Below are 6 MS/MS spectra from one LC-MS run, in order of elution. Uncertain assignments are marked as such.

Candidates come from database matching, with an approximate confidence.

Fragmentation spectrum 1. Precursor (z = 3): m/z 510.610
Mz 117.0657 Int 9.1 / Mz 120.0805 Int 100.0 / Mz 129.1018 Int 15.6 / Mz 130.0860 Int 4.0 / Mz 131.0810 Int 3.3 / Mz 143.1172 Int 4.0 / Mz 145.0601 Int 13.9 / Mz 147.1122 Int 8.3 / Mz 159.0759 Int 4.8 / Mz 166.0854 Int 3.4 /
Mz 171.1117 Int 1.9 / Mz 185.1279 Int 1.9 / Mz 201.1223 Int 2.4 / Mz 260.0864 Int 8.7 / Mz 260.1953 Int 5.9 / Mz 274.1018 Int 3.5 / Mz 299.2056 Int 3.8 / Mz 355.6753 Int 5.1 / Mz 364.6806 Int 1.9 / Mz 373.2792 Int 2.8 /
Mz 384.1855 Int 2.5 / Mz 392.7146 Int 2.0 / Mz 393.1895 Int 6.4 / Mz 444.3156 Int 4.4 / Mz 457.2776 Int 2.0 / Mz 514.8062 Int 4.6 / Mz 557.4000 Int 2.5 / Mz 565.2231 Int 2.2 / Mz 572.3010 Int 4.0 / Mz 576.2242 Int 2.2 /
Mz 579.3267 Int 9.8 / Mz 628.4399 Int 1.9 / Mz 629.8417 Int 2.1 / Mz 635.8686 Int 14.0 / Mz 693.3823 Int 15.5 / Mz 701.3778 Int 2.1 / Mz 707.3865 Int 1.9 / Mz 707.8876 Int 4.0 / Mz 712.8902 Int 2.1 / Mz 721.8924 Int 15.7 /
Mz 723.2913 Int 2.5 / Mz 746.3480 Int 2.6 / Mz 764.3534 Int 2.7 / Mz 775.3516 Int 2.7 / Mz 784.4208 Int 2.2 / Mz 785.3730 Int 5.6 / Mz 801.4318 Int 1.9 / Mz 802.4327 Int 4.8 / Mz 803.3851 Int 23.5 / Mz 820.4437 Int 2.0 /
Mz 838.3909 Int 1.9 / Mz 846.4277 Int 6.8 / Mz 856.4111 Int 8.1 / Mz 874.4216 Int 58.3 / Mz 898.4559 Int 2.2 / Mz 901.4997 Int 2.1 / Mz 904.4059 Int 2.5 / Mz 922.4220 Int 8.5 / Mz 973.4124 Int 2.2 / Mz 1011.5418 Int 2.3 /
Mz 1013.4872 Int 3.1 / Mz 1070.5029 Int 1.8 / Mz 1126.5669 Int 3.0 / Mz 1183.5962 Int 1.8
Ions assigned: 129.1018 (y1-H2O), 130.0860 (y1-NH3), 147.1122 (y1), 260.1953 (y2), 373.2792 (y3), 444.3156 (y4), 557.4000 (y5)
Top candidate: MPQEMIWGLAILK
Est. probability: 85%

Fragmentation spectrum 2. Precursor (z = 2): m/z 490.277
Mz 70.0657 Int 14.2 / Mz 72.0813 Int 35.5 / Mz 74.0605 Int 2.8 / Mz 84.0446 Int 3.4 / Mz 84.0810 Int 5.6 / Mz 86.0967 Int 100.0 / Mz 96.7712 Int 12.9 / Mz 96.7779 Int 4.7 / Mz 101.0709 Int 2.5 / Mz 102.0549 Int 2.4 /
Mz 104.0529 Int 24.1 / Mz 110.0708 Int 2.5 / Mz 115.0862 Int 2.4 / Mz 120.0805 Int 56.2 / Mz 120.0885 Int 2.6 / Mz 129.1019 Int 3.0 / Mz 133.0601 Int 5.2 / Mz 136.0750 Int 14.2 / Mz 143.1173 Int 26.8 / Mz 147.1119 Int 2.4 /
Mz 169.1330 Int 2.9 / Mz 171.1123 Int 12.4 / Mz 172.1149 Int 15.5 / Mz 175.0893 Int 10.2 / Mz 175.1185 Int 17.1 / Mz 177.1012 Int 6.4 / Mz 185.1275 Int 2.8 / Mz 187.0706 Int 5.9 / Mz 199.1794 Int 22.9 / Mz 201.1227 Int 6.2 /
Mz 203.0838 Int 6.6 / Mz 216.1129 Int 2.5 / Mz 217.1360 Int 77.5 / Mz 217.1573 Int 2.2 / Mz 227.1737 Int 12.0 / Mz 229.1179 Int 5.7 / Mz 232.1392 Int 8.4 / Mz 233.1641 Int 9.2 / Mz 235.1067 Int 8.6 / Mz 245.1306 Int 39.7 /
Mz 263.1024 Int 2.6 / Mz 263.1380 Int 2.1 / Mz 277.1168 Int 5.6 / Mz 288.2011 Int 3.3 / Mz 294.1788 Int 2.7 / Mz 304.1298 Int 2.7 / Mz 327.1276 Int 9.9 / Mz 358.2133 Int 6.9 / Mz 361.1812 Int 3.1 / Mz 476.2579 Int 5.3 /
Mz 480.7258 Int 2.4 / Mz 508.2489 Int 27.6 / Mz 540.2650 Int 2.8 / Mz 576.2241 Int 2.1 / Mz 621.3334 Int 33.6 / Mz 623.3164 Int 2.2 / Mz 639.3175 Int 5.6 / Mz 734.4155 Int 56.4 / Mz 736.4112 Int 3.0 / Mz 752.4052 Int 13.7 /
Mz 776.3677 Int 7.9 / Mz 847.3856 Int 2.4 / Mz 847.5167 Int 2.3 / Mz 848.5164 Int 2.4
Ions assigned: 84.0446 (Imm-E-H2O), 86.0967 (Imm-L/I), 102.0549 (Imm-E), 104.0529 (Imm-M), 120.0805 (Imm-F), 175.1185 (y1), 187.0706 (int EG), 199.1794 (int II-CO), 217.1360 (a2), 227.1737 (int II), 232.1392 (y2), 245.1306 (b2), 277.1168 (int FE), 358.2133 (b3), 361.1812 (y3), 508.2489 (y4), 621.3334 (y5), 734.4155 (y6)
Top candidate: MIILFEGR as its M+1 isotope
Est. probability: 99%
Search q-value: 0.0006

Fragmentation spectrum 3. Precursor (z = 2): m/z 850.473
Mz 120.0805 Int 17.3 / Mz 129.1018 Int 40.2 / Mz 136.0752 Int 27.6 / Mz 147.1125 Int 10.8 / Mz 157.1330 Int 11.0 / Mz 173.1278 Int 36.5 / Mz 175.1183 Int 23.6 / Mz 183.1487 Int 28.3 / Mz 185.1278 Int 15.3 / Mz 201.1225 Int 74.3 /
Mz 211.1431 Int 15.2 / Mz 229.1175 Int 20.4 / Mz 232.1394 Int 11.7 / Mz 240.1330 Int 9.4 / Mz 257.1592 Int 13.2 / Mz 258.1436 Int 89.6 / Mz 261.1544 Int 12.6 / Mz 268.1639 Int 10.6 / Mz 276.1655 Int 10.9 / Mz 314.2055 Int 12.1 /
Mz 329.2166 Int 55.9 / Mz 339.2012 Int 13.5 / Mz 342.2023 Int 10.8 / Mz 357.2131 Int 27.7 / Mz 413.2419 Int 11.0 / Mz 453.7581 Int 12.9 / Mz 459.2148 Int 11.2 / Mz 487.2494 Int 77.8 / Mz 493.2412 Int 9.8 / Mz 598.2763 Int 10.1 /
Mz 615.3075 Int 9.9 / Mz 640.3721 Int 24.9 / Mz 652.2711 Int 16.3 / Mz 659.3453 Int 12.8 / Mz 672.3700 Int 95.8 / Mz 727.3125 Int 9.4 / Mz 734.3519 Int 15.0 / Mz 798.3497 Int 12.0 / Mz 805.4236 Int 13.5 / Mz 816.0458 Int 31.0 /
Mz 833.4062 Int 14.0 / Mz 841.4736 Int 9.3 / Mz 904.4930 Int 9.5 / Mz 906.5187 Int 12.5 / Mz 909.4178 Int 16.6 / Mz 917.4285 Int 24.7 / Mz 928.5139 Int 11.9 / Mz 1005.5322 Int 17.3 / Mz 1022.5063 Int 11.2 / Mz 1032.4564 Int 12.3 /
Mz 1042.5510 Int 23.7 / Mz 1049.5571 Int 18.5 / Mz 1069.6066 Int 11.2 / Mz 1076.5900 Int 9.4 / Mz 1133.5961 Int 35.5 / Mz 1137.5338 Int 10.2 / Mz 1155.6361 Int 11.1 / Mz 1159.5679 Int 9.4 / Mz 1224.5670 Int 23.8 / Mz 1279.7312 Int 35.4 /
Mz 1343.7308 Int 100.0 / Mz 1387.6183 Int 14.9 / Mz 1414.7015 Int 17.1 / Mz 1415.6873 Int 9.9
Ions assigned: 129.1018 (y1-H2O), 147.1125 (y1), 173.1278 (a2), 201.1225 (b2), 240.1330 (b3-H2O), 258.1436 (b3), 268.1639 (int PIG), 329.2166 (a4), 339.2012 (b4-H2O), 357.2131 (b4), 493.2412 (y4), 640.3721 (y13-CH4SO^2), 672.3700 (y13^2), 805.4236 (y7), 841.4736 (precursor-H2O^2), 904.4930 (y8), 1005.5322 (y9), 1133.5961 (y11), 1279.7312 (y13-CH4SO), 1343.7308 (y13)
Top candidate: SLGVPIGATVQAIQAM(+15.99)K
Est. probability: 99%
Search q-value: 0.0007

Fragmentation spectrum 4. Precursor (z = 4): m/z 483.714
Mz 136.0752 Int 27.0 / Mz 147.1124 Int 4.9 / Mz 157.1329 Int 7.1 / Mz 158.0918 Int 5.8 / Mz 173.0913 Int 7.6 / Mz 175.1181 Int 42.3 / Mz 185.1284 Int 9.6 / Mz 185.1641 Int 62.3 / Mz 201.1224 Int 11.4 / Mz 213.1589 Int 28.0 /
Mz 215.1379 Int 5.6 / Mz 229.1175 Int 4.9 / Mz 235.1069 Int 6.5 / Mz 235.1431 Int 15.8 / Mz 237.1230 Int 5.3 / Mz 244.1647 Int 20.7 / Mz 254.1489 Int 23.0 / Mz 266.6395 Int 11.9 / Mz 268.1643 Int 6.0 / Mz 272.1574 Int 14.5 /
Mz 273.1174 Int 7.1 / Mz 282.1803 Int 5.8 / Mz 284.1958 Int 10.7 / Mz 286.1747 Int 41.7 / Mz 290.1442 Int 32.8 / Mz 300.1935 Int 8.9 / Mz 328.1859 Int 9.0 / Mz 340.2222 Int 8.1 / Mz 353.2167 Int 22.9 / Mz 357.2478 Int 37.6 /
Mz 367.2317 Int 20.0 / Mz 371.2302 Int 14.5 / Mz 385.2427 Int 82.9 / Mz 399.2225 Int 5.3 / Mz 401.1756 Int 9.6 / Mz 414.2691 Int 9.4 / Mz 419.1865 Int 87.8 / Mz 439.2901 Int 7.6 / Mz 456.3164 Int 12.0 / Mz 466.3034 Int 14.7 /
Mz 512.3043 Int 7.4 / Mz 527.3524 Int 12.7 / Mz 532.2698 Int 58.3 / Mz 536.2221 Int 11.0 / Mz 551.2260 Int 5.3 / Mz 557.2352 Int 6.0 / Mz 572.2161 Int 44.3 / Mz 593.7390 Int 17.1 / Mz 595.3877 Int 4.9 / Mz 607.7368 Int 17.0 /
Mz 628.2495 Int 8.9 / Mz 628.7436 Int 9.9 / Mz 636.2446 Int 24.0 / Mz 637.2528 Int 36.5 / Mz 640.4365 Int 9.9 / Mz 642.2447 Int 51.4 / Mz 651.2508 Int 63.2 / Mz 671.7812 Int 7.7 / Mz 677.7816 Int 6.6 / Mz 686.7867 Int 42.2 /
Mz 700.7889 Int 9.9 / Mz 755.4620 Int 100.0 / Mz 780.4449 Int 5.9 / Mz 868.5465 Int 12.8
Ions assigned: 136.0752 (Imm-Y), 158.0918 (y1-NH3), 175.1181 (y1), 235.1431 (a2), 266.6395 (y4^2), 273.1174 (y2-NH3), 290.1442 (y2), 371.2302 (int ASVL), 401.1756 (y3-H2O), 419.1865 (y3), 532.2698 (y4)
Top candidate: YVTYSAFTGDASVLEDR plus a calcium ion in place of two protons (+37.947 Da), site not determined
Est. probability: 40%

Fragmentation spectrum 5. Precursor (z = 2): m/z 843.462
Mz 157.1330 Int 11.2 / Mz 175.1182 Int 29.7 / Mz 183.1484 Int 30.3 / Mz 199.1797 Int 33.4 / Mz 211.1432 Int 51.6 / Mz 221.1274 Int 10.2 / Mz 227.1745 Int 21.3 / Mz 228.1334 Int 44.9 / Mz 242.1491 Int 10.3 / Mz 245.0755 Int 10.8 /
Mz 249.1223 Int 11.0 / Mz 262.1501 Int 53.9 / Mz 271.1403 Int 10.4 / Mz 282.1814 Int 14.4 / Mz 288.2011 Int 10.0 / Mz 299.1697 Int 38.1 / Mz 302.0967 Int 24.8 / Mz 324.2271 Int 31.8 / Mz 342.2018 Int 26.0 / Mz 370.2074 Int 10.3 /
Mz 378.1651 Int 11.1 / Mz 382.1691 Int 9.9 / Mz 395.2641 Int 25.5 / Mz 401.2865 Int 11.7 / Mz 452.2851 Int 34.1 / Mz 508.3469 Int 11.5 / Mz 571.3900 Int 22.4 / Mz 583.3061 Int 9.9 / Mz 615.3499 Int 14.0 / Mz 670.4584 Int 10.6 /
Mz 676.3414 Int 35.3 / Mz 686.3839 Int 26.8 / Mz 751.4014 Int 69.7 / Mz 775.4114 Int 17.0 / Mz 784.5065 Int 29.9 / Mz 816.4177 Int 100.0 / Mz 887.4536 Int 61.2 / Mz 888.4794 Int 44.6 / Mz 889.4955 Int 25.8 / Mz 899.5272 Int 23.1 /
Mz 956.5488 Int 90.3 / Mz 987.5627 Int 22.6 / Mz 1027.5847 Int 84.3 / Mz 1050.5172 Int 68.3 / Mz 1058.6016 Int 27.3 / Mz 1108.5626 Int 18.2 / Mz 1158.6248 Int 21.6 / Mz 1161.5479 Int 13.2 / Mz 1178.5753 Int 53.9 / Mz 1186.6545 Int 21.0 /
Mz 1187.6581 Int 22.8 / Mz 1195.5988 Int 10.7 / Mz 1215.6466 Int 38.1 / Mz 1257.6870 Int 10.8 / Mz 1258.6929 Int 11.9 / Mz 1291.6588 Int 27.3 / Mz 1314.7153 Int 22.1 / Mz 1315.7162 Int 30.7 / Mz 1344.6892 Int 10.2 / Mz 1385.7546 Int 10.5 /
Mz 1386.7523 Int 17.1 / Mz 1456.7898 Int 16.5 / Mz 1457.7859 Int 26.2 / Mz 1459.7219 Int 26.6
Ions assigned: 175.1182 (y1), 228.1334 (b2), 299.1697 (b3), 370.2074 (b4), 676.3414 (y6), 775.4114 (y7), 987.5627 (y9), 1058.6016 (y10), 1186.6545 (y11), 1187.6581 (y11 isotope), 1257.6870 (y12), 1258.6929 (y12 isotope), 1314.7153 (y13), 1315.7162 (y13 isotope), 1385.7546 (y14), 1386.7523 (y14 isotope), 1456.7898 (y15), 1457.7859 (y15 isotope)
Top candidate: VQAAGAQAVLVGEALMR as its M+2 isotope
Est. probability: 99%
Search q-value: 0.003

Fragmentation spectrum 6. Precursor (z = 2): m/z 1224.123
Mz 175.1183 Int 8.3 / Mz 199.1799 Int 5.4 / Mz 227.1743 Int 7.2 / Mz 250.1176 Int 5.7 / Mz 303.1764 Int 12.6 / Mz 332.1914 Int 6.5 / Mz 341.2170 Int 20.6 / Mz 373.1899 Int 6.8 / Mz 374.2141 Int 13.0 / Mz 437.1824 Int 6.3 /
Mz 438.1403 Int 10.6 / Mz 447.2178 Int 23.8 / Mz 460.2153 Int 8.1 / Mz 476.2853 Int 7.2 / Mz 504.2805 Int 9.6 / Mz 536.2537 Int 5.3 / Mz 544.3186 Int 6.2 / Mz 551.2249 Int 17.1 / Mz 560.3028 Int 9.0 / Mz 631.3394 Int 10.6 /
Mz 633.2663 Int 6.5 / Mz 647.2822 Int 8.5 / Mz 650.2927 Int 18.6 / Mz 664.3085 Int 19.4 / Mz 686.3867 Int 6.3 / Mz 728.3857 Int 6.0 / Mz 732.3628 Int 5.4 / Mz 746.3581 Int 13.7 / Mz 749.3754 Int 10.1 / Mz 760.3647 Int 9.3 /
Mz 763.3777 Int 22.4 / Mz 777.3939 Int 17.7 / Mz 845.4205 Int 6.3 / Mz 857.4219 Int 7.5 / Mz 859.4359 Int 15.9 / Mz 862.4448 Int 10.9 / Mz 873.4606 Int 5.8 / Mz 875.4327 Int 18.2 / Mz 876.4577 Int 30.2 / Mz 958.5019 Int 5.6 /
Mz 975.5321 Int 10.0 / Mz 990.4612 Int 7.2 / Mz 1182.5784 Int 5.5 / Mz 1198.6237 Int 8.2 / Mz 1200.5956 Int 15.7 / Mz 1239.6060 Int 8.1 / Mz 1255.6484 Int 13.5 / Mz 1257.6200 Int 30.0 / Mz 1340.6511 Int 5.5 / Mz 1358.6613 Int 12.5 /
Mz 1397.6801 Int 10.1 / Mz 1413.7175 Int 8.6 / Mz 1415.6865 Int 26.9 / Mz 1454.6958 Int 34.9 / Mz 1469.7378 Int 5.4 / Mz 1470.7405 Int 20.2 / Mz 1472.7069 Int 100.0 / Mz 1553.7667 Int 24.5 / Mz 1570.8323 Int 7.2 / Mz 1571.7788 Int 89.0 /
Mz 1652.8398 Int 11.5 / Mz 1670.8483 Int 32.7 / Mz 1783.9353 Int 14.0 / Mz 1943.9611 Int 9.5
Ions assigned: 175.1183 (y1), 199.1799 (a2), 227.1743 (b2), 303.1764 (y3), 341.2170 (b3), 373.1899 (int C(+57.02)LV), 374.2141 (y4), 437.1824 (int YC(+57.02)L), 438.1403 (int NYC(+57.02)), 476.2853 (a4), 504.2805 (b4), 536.2537 (int YC(+57.02)LV), 544.3186 (y6), 551.2249 (int INYC(+57.02)), 647.2822 (b5-NH3), 664.3085 (b5), 760.3647 (b6-NH3), 777.3939 (b6), 857.4219 (y8-H2O), 859.4359 (b7-NH3), 875.4327 (y8), 876.4577 (b7), 958.5019 (b8-NH3), 975.5321 (b8), 990.4612 (y9), 1182.5784 (y11-H2O), 1200.5956 (y11), 1239.6060 (y12-H2O), 1257.6200 (y12), 1340.6511 (y13-H2O), 1358.6613 (y13), 1397.6801 (y14-H2O), 1415.6865 (y14), 1454.6958 (y15-H2O), 1472.7069 (y15), 1553.7667 (y16-H2O), 1571.7788 (y16), 1652.8398 (y17-H2O), 1670.8483 (y17), 1783.9353 (y18), 1943.9611 (y19)
Top candidate: LINYC(+57.02)LVVGGTGPLDEW(+15.99)GIAGAR
Est. probability: 75%

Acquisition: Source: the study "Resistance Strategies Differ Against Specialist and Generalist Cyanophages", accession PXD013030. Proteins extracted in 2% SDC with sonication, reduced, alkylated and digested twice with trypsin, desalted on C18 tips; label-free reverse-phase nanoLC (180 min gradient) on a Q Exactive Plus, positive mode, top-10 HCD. Recorded for this sample: organism: Synechococcus; treatment: cyanophage infection. Digestion was done with trypsin. Fragmentation by HCD.